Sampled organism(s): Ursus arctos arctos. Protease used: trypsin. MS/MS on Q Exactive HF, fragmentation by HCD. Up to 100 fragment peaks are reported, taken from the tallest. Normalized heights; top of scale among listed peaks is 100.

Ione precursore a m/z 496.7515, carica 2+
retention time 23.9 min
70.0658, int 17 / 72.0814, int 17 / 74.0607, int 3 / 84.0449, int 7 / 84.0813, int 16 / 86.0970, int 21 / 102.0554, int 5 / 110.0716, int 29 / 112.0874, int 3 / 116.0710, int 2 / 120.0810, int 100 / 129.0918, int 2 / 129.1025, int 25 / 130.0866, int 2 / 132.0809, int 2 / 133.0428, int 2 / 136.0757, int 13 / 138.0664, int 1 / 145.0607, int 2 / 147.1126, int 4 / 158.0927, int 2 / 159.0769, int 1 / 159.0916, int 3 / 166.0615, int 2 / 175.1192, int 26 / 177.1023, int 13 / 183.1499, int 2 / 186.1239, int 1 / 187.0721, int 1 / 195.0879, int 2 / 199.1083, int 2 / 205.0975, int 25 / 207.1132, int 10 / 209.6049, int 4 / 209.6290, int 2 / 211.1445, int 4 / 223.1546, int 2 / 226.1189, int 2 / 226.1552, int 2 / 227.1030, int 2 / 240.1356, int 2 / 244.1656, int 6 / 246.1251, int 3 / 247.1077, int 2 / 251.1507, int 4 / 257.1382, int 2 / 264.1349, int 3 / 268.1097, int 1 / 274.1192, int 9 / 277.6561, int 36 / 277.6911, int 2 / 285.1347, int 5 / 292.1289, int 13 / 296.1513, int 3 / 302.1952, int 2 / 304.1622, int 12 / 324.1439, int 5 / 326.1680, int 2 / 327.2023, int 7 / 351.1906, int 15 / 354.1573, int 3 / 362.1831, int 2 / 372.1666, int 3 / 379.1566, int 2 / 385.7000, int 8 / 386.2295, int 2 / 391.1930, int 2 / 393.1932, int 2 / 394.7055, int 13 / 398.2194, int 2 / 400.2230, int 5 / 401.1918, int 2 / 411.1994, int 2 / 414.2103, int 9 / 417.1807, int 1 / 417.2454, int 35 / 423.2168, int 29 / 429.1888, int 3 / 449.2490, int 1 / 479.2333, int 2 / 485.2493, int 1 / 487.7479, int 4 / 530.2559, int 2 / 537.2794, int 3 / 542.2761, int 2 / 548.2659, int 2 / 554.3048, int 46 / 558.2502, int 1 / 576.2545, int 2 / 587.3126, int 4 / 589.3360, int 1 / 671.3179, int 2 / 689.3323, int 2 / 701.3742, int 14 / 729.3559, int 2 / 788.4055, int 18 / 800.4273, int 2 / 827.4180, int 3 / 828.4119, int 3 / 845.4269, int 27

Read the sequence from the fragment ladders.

The precursor is at m/z 496.7515, its charge is 2+, and its neutral mass is 991.488 Da.

y-ion series, C-terminus onward, starting at 19.018 (water plus a proton):
y1 175.1192: +156.1014 = R
y2 304.1622: +129.0430 = E
y3 417.2454: +113.0832 = L/I
y4 554.3048: +137.0594 = H
y5 701.3742: +147.0694 = F
y6 788.4055: +87.0313 = S
y7 845.4269: +57.0214 = G
What remains between the final y ion and the whole peptide (MH+)? 147.07 = F

Here is the b series, read from the N-terminus and starting from a proton (1.007):
b2 205.0975: +204.0902 = tentatively F + G, order unknown
b3 292.1289: +87.0314 = S
b5 576.2545: +284.1256 = tentatively F + H, order unknown
Spacing between the final b ion and MH+ minus water: 398.23 = an unread stretch

With a calculated mass of 991.488 Da, FGSFHLER is the matched peptide. The mass differences alone cannot distinguish L from I.

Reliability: almost certain, 99%
Matched peaks:
imm F 120.0810
y4 554.3048
y4++ 277.6561
y3 417.2454
imm H 110.0716
y7++ 423.2168
y7 845.4269
y1 175.1192
b2 205.0975
imm L/I 86.0970
y6 788.4055
y5++ 351.1906
y5 701.3742
a2 177.1023
y6++ 394.7055
b3 292.1289
y2 304.1622
b3-H2O 274.1192
y7-H2O++ 414.2103
y6-H2O++ 385.7000
imm E-H2O 84.0449
imm E 102.0554
y3-NH3 400.2230
internal FH 285.1347
internal HL 251.1507
parent-H2O++ 487.7479
imm R-NH3 112.0874
internal SFH 372.1666
y4-NH3 537.2794
internal GSFH 429.1888
y7-H2O 827.4180
internal SFH-H2O 354.1573
a3 264.1349
internal FHL 398.2194
a5 548.2659
internal HL-CO 223.1546
internal FH-CO 257.1382
y1-NH3 158.0927
b5 576.2545
internal GS 145.0607
internal SFHL 485.2493
b5-H2O 558.2502